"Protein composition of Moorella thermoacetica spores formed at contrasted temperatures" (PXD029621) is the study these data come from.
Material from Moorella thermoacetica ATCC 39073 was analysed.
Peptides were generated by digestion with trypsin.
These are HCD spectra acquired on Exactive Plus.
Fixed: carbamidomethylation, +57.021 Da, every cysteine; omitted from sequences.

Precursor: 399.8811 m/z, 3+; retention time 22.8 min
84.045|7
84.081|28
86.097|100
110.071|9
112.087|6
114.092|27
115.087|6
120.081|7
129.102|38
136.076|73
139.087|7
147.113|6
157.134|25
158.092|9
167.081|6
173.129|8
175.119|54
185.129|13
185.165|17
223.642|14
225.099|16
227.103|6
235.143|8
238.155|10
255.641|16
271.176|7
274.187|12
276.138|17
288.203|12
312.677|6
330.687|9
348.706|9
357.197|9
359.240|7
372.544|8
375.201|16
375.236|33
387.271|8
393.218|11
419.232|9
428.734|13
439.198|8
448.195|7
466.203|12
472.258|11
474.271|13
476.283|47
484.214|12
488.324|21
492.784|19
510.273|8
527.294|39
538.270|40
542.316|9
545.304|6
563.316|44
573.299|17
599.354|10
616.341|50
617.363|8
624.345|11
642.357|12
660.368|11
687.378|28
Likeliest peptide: M[+15.9949]KVYPSTSIR
Match confidence: 99%
Monoisotopic mass: 1196.6223 Da; Mass error: -0.7 ppm; Explained intensity: 47%; Bond coverage: 7 of 9; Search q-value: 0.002; Measured neutral mass: 1196.621 Da; Order taken from the database: M1-K2, V3-Y4
Fragment annotation: 175.12: y1; 288.20: y2; 375.24: y3; 476.28: y4; 563.32: y5; 660.37: y6; 330.69: y6(2+); 276.14: b2; 538.27: b4; 158.09: y1-NH3; 271.18: y2-NH3; 545.30: y5-H2O; 642.36: y6-H2O; 357.20: b3-H2O; 474.27: b4-CH4SO; 510.27: a4; 84.08: K-NH3 immonium; 86.10: L/I immonium; 112.09: R-NH3 immonium; 136.08: Y immonium